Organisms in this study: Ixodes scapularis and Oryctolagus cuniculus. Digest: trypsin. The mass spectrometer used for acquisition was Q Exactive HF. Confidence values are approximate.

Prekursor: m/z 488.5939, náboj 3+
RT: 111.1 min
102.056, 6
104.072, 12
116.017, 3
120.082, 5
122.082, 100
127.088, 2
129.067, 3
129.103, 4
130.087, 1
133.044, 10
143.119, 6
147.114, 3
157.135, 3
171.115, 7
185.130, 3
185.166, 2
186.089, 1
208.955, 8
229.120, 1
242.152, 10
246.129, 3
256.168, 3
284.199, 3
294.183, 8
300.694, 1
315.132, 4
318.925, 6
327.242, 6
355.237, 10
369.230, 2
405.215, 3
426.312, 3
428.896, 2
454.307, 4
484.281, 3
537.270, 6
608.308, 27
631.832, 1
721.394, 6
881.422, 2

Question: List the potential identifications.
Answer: VAALVEC[+57.0215]IANEFK
Probability: 99%

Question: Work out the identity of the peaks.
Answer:
E immonium 102.056
F immonium 120.082
y1-H2O+ 129.103
y1-NH3+ 130.087
C(cam) immonium 133.044
a2+ 143.119
y1+ 147.114
b2+ 171.115
b3+ 242.152
AAL internal 256.168
ALV internal 284.199
y2+ 294.183
ANE internal 315.132
a4+ 327.242
b4+ 355.237
y3-H2O+ 405.215
a5+ 426.312
b5+ 454.307
y4+ 537.270
y5+ 608.308
y6+ 721.394
y7+ 881.422